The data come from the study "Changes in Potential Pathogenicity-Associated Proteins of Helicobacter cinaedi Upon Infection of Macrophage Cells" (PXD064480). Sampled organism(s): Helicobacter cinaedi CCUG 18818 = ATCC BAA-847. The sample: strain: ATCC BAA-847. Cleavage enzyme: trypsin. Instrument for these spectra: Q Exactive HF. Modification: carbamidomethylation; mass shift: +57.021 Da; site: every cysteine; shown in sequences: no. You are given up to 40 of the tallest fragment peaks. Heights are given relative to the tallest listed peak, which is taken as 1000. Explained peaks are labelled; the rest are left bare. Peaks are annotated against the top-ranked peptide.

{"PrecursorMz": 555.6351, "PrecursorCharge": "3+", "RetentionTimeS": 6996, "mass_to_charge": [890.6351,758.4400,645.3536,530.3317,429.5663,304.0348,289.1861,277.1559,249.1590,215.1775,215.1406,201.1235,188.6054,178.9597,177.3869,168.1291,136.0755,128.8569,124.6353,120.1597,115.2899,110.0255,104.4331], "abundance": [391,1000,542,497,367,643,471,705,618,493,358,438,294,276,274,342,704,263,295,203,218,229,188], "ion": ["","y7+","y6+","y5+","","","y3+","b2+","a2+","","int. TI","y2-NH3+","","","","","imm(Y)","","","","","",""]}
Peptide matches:
1. IYMIGDTILDIQAAK 90%
Modifications: none; Calculated mass: 1663.8855 Da; Precursor error: -1.2 ppm; Explained intensity: 54%